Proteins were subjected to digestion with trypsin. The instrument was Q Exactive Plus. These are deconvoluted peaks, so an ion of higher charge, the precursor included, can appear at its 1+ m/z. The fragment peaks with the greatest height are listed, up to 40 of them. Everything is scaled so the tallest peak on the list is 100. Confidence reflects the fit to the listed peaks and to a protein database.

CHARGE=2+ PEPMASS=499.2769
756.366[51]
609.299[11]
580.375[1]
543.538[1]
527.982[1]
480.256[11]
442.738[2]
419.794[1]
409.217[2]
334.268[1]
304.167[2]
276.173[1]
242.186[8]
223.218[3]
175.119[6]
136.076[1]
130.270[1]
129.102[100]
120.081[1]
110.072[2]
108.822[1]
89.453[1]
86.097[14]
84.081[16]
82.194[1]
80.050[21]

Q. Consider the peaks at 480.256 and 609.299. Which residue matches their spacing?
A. The residue mass of glutamate (E) is 129.043, which matches the gap of 129.043.

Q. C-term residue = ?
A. Arginine (R)

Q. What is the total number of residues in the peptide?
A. The peptide is 8 residues long.

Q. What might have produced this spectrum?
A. LKFEAYAR
Conf.: high, 99%

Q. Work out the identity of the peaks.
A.
84.081: immonium K-NH3
86.097: immonium L/I
120.081: immonium F
136.076: immonium Y
175.119: y1
242.186: b2
409.217: y3
442.738: y7++
480.256: y4
609.299: y5
756.366: y6

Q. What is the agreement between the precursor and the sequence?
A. Referenced to the computed m/z of 499.2769, the error is 0.0 ppm.

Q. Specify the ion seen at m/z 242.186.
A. m/z 242.186 is due to b2, that is, the first 2 residues (LK), charge 1+.

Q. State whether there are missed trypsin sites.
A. 1 missed, following K2.